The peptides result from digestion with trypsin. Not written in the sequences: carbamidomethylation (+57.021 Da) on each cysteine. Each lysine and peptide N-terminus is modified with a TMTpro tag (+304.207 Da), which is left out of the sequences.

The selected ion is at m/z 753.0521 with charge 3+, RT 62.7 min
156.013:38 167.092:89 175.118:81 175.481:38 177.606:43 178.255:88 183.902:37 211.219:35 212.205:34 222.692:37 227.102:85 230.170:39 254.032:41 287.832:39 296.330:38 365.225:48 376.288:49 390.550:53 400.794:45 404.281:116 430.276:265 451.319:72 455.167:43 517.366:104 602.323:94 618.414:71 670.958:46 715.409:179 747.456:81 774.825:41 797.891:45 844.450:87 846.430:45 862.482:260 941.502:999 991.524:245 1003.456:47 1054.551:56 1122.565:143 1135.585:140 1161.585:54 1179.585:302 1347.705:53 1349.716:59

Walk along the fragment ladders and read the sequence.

Charge 3+ and m/z 753.0521 put the neutral mass of the precursor at 2256.134 Da.

y series (read from the C-terminus; start 19.018, water plus a proton):
y1 175.118: +156.100 = R
y? 430.276: +255.158 = a gap that may be R + V (this step gives no order)
y? 602.323: +172.047 = a gap that may be D + G (this step gives no order)
y? 715.409: +113.086 = L/I
y? 844.450: +129.041 = E
y? 941.502: +97.052 = P
y? 1135.585: +194.083 = a gap that may be G + H (this step gives no order)
Subtract the last y ion from the whole peptide (MH+): 1121.56 = a stretch that the mass alone does not identify

Starting from a proton (1.007), the b series reads from the N-terminus:
b1 404.281: +403.274 = V with the terminal +304.21
b2 517.366: +113.085 = L/I
b3 618.414: +101.048 = T
b4 747.456: +129.042 = E
b5 862.482: +115.026 = D
b6 991.524: +129.042 = E
b7 1122.565: +131.041 = M
b8 1179.585: +57.020 = G

Joining the ladders at b 1179.585 and y 941.502: 137.06 = H

Partial sequence: VLTEDEMGHPEL{172.047}{255.158}R. L is written for L/I.

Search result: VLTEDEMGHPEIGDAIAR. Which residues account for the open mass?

- GD: calculated 172.048, observed 172.047
- AIA: calculated 255.158, observed 255.158
Its calculated mass is 2256.138 Da, and the precursor gives 2256.134.

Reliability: 0.99
Marked peaks:
941.502 → y9
1179.585 → b8
430.276 → y4
862.482 → b5
991.524 → b6
715.409 → y7
1122.565 → b7
1135.585 → y11
404.281 → b1
517.366 → b2
602.323 → y6
844.450 → y8
227.102 → internal PE
175.118 → y1
747.456 → b4
618.414 → b3
1161.585 → b8-H2O
376.288 → a1
455.167 → internal EMGH